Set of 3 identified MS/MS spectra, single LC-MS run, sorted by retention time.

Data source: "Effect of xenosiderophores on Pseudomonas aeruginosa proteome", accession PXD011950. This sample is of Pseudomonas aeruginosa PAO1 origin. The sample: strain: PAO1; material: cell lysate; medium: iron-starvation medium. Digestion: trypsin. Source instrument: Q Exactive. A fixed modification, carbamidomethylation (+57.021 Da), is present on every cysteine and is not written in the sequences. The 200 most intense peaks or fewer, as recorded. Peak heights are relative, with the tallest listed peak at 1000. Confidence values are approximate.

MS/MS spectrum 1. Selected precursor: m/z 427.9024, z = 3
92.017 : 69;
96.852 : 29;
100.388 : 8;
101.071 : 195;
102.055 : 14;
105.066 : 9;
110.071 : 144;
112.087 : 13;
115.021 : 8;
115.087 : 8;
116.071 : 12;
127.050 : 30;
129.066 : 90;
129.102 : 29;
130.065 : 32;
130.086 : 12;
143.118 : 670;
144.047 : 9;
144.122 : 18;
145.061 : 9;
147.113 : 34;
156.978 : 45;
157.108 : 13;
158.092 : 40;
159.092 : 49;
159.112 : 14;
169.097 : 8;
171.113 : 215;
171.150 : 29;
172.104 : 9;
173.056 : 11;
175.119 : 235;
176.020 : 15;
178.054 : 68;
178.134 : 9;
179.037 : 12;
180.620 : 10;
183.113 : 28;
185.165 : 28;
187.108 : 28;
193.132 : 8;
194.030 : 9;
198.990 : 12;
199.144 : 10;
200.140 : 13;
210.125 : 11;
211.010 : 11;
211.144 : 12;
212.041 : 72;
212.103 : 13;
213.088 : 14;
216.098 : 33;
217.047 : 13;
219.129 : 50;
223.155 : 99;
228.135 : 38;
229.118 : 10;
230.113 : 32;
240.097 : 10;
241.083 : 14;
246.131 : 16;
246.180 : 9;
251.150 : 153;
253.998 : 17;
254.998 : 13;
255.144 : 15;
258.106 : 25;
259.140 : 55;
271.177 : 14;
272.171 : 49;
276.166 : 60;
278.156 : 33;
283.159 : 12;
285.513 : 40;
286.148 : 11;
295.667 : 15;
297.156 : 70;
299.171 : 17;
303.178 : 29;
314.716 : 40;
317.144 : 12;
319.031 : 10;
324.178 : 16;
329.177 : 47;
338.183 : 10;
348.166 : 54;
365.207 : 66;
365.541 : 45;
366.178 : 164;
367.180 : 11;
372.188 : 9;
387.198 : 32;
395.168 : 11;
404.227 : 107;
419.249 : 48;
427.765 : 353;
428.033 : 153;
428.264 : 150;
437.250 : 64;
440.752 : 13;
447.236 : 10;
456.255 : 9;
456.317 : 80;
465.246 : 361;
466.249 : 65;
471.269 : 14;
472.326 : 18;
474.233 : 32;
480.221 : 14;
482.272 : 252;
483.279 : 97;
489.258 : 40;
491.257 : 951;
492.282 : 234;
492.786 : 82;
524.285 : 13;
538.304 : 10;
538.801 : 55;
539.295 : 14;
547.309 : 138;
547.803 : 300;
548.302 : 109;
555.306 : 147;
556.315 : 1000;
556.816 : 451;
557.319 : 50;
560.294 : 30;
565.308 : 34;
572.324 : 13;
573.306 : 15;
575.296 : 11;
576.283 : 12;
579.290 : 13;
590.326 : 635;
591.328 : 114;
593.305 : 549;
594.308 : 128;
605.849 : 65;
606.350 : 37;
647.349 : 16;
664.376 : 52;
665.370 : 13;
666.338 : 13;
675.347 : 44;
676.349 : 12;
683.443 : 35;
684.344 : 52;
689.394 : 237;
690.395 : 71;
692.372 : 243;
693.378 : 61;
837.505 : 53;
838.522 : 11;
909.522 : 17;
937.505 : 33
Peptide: HIDVQVVSQTR - 99%
PTMs: none
Formula: C54H92N18O18
Intensity explained: 45%
Source protein: DNA-directed RNA polymerase subunit alpha (rpoA, O52760)
Assigned peaks:
imm(Q): 101.071
imm(H): 110.071
imm(R-NH3): 112.087
y1-H2O: 157.108
y1-NH3: 158.092
int. VS-CO: 159.112
int. VS-H2O: 169.097
int. VV-CO: 171.150
y1: 175.119
int. VS: 187.108
int. VV: 199.144
int. VQ-CO: 200.140
int. QT-H2O: 212.103
int. SQ: 216.098
a2: 223.155
int. VQ: 228.135
int. ID: 229.118
int. QT: 230.113
y4²⁺: 246.131
b2: 251.150
y2-NH3: 259.140
y2: 276.166
y5²⁺: 295.667
b5²⁺: 297.156
int. SQT: 317.144
a3: 338.183
b3-H2O: 348.166
b3: 366.178
b3 isotope: 367.180
y3-NH3: 387.198
y3: 404.227
a4: 437.250
b4-H2O: 447.236
b4: 465.246
b4 isotope: 466.249
y4-NH3: 474.233
y4: 491.257
a5: 565.308
b5-H2O: 575.296
b5-NH3: 576.283
y5: 590.326
y5 isotope: 591.328
b5: 593.305
b5 isotope: 594.308
a6: 664.376
b6-NH3: 675.347
b6-NH3 isotope: 676.349
y6: 689.394
y6 isotope: 690.395
b6: 692.372
b6 isotope: 693.378

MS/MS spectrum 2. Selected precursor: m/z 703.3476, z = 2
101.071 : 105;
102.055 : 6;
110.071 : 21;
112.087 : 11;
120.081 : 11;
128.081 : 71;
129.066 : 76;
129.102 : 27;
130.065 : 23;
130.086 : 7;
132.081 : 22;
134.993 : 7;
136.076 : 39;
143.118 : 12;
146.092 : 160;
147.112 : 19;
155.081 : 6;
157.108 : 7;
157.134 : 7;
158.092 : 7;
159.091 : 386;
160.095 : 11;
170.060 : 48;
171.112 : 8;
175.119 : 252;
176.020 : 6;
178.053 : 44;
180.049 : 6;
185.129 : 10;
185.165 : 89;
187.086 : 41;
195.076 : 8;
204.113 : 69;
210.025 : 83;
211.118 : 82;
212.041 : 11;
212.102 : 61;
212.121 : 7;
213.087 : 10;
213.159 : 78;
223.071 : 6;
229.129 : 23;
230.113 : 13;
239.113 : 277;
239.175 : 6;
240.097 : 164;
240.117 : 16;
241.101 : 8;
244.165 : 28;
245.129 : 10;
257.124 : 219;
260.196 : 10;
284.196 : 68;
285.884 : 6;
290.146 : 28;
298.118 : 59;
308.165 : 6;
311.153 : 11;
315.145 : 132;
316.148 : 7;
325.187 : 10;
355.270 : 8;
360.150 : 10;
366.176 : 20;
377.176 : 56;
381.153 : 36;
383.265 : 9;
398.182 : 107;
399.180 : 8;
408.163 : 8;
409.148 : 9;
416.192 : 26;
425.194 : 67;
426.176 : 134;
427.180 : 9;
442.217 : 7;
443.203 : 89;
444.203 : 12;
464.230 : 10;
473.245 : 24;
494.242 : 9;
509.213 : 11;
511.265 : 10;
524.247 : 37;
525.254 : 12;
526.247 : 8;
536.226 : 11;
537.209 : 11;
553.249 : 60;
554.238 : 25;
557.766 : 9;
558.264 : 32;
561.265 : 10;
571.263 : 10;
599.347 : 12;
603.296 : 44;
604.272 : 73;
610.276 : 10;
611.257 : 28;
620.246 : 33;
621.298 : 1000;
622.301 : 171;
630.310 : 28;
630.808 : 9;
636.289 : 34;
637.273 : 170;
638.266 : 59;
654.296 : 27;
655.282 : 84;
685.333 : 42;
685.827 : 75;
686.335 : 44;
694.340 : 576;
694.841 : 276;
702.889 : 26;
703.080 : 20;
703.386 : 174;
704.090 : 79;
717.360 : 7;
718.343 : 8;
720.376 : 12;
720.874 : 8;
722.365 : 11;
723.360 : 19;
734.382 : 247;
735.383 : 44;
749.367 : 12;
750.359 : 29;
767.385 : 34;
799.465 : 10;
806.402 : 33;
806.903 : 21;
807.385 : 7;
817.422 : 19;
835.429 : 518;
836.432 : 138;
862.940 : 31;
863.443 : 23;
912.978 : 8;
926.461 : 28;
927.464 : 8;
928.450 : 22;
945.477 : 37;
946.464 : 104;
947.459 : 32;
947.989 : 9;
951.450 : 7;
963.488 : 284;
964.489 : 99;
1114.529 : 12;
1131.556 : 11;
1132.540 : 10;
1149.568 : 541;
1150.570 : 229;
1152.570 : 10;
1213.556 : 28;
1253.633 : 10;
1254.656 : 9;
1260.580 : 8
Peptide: QQWQTLPFSDR - 99%
PTMs: none
Formula: C63H92N18O19
Intensity explained: 72%
Source protein: Acyl-homoserine lactone acylase PvdQ (pvdQ, Q9I194)
Assigned peaks:
a1: 101.071
imm(R-NH3): 112.087
imm(F): 120.081
y1-H2O: 157.108
y1-NH3: 158.092
imm(W): 159.091
imm(W) isotope: 160.095
y1: 175.119
int. QT-H2O: 212.102
a2: 229.129
int. QT: 230.113
b2-H2O: 239.113
b2-NH3: 240.097
b2-H2O isotope: 240.117
b2-NH3 isotope: 241.101
int. PF: 245.129
b2: 257.124
y2: 290.146
y5²⁺: 311.153
int. QW: 315.145
int. QW isotope: 316.148
y3-NH3: 360.150
y3: 377.176
int. WQT-H2O: 398.182
int. WQT: 416.192
b3-H2O: 425.194
b3-NH3: 426.176
b3-NH3 isotope: 427.180
b3: 443.203
b3 isotope: 444.203
y8-H2O²⁺: 473.245
y4: 524.247
y4 isotope: 525.254
b4-H2O: 553.249
b4-NH3: 554.238
b4: 571.263
y5-NH3: 604.272
y5: 621.298
y5 isotope: 622.301
y10-H2O²⁺: 630.310
y10-H2O²⁺ isotope: 630.808
b5-H2O: 654.296
b5-NH3: 655.282
precursor-H2O²⁺: 694.340
precursor-H2O²⁺ isotope: 694.841
y6-NH3: 717.360
y6: 734.382
y6 isotope: 735.383
b6-H2O: 767.385
y7-H2O: 817.422
y7: 835.429
y7 isotope: 836.432
y8-H2O: 945.477
y8-NH3: 946.464
y8-NH3 isotope: 947.459
y8: 963.488
y8 isotope: 964.489
y9-H2O: 1131.556
y9-NH3: 1132.540
y9: 1149.568
y9 isotope: 1150.570
b10-H2O: 1213.556

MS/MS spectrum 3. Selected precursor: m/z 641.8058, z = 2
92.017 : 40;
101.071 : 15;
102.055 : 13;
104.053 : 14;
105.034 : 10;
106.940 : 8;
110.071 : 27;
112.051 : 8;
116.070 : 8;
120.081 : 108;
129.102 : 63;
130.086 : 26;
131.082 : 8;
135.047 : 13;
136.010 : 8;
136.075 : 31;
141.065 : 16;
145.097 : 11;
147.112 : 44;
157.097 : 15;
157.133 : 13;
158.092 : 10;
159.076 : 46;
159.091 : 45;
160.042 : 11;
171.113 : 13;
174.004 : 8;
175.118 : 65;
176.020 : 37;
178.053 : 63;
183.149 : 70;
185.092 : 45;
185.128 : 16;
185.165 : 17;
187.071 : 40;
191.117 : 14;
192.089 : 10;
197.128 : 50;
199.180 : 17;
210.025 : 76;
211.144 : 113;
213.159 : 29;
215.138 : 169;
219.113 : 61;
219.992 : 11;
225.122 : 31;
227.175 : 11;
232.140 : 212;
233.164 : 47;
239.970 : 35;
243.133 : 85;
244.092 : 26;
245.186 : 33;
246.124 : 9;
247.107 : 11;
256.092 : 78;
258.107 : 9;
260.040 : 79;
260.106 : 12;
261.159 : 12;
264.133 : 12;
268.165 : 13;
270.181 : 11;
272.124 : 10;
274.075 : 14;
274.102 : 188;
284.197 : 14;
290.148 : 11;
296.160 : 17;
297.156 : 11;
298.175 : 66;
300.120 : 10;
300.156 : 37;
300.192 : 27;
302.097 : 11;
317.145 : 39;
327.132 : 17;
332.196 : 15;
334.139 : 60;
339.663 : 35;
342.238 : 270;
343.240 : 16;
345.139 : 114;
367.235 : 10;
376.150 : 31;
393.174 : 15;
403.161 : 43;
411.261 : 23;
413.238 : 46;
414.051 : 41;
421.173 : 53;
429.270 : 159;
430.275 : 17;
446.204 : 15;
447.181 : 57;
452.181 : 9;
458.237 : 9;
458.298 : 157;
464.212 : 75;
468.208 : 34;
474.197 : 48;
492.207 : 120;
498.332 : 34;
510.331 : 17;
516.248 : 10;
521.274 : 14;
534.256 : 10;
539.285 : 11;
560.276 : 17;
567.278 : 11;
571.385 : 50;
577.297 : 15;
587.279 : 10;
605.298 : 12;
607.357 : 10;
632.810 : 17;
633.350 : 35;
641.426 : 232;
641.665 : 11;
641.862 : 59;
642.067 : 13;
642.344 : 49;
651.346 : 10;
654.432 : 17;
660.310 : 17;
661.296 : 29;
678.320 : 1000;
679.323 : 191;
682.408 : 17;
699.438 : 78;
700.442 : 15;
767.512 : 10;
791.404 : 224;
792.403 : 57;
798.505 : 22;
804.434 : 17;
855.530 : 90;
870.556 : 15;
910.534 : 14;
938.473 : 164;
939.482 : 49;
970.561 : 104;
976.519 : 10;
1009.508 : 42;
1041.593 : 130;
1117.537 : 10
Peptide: ASDAFIPSFDGR - 99%
PTMs: none
Formula: C57H83N15O19
Intensity explained: 50%
Source protein: site-specific DNA-methyltransferase (adenine-specific) (PA2735, Q9I0A7)
Assigned peaks:
imm(F): 120.081
a2: 131.082
b2-H2O: 141.065
int. PS-CO: 157.097
y1-NH3: 158.092
b2: 159.076
y1: 175.118
int. IP-CO: 183.149
int. PS: 185.092
int. DA: 187.071
int. AF-CO: 191.117
int. IP: 211.144
int. AF: 219.113
y2: 232.140
int. FI-CO: 233.164
b3-H2O: 256.092
int. FI: 261.159
b3: 274.102
int. IPS: 298.175
a4: 317.145
b4-H2O: 327.132
int. AFI: 332.196
int. DAF: 334.139
y6²⁺: 339.663
b4: 345.139
int. SDAF: 421.173
a5: 464.212
b5-H2O: 474.197
b5: 492.207
b6-H2O: 587.279
y6-H2O: 660.310
y6-NH3: 661.296
y6: 678.320
y6 isotope: 679.323
y7: 791.404
y7 isotope: 792.403
y8: 938.473
y8 isotope: 939.482
y9: 1009.508
Another precursor seems to contribute: ELADGVQLPTLK, charge 2, m/z 642.36; its peaks: y1 147.112, b2 243.133, y4 458.298, y6 699.438, y7 798.505, y8 855.530, y9 970.561, y10 1041.593